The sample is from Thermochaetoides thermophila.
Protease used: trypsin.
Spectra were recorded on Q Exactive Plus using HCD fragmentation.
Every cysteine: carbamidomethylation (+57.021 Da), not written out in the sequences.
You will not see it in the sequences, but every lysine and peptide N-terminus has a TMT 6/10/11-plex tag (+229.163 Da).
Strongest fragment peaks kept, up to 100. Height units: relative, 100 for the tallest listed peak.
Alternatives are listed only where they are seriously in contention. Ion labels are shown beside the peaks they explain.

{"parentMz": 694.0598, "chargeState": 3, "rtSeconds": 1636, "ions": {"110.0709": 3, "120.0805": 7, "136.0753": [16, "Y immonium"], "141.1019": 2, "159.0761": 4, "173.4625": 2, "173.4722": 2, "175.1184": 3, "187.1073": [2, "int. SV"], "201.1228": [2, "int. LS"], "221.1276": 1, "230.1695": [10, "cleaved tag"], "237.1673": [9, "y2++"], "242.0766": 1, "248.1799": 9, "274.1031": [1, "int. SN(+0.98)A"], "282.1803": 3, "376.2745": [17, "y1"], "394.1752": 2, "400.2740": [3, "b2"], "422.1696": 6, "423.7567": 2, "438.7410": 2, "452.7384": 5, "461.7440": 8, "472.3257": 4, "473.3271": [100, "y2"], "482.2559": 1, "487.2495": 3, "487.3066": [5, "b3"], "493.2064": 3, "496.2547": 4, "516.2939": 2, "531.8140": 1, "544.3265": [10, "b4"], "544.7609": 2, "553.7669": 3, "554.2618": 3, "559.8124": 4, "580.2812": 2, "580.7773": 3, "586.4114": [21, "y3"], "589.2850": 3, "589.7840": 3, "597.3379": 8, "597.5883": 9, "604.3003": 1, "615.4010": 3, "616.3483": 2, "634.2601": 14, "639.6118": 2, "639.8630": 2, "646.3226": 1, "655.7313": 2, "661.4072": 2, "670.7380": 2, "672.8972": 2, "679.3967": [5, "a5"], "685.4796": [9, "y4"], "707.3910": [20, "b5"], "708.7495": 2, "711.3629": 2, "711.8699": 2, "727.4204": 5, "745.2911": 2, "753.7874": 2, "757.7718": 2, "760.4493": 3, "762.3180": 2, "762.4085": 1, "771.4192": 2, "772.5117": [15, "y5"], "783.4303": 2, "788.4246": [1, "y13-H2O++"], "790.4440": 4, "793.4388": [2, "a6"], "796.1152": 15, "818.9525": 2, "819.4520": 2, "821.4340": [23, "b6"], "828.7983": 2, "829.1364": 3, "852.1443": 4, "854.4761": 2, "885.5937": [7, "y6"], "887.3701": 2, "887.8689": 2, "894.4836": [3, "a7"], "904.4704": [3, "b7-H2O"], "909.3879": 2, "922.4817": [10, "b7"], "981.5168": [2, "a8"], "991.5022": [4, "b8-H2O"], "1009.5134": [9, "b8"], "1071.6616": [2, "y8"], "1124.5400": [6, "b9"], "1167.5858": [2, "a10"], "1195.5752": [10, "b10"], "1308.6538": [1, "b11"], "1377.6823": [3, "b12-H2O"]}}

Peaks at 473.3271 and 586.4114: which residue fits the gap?
It works out to 113.0843, which fits leucine or isoleucine (L/I) (residue mass 113.0841).

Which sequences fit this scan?
GLSGYNTSN(+0.98)ALSVLPK (confidence 0.99)

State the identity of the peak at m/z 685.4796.
m/z 685.4796: y4, the last 4 residues (VLPK), charge 1+.

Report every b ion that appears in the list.
b2, b3, b4, b5, b6, b7, b8, b9, b10 and b11.